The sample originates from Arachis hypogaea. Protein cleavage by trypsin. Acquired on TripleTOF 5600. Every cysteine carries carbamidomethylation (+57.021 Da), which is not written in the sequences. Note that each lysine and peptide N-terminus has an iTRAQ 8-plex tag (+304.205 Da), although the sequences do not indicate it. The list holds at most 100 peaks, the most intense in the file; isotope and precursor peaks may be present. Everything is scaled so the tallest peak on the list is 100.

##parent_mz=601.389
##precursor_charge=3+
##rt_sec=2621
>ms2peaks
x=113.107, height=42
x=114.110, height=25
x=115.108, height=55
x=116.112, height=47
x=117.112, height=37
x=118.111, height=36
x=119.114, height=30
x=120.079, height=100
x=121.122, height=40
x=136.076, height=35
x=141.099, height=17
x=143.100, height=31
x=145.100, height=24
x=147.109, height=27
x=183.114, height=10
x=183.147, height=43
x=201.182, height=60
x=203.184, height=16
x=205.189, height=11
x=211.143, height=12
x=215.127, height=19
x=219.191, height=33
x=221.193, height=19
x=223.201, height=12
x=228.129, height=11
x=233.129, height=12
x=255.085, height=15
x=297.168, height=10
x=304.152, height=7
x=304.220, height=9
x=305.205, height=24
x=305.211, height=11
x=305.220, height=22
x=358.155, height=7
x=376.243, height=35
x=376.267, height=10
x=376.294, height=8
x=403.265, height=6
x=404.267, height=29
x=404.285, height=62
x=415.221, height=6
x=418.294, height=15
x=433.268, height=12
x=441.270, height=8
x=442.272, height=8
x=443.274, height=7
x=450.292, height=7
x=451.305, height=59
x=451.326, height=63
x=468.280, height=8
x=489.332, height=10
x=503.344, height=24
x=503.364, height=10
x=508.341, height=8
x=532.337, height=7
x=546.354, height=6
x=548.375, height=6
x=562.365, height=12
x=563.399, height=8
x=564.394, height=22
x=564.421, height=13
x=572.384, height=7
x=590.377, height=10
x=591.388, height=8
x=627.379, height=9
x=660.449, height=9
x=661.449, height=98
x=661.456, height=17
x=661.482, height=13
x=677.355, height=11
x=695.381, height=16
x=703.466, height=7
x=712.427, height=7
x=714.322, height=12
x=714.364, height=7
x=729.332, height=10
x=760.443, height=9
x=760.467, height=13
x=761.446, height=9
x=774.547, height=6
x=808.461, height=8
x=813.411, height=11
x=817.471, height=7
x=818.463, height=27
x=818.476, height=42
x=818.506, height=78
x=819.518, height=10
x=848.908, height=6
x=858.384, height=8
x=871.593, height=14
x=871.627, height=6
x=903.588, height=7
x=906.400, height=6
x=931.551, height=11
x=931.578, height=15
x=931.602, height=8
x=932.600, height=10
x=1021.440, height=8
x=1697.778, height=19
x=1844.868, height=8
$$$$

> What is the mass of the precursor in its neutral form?
Applying (m/z − 1.00728) × 3 yields 1801.145 Da.

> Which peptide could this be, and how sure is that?
  VVSLDIPLPLK (confidence 0.99)

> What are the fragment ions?
* 113.107 = reporter
* 114.110 = reporter
* 115.108 = reporter
* 116.112 = reporter
* 117.112 = reporter
* 118.111 = reporter
* 119.114 = reporter
* 121.122 = reporter
* 305.211 = cleaved tag
* 376.294 = a1
* 404.285 = b1
* 415.221 = int. VSLD
* 451.326 = y1
* 503.344 = b2
* 564.394 = y2
* 590.377 = b3
* 661.456 = y3
* 703.466 = b4
* 774.547 = y4
* 818.506 = b5
* 871.593 = y5
* 903.588 = a6
* 931.578 = b6

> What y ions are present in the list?
y1, y2, y3, y4 and y5.

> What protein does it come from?
Protein FAM91A1 (Ahy_A04g021560, A0A445DKT4), residues 690 to 700 (not unique: other genes encoding it, 1).